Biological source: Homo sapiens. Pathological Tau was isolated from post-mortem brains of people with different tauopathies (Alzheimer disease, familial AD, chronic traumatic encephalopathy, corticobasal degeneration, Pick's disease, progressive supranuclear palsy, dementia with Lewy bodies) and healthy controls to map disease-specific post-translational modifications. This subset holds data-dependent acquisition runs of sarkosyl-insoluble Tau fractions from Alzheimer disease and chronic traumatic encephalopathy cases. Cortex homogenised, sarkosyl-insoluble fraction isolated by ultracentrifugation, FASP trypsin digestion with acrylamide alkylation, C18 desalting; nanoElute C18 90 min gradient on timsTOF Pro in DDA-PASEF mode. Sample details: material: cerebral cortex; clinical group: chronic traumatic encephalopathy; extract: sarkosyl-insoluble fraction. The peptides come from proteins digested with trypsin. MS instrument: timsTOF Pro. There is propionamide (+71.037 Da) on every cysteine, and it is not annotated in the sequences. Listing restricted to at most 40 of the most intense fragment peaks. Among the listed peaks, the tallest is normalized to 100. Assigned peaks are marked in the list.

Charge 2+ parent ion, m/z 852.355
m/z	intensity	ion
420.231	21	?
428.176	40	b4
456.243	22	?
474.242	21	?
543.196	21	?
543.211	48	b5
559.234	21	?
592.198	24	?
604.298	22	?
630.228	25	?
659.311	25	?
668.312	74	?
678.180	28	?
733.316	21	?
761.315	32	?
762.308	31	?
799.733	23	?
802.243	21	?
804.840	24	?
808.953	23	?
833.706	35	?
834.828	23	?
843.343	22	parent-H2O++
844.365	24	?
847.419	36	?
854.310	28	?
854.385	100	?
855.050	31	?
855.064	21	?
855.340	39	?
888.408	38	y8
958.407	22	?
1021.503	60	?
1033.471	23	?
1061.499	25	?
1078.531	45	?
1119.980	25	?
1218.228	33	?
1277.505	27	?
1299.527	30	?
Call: PSQDDESGGIEDSPDR (confidence 0.55) or another sequence or form (confidence 0.45)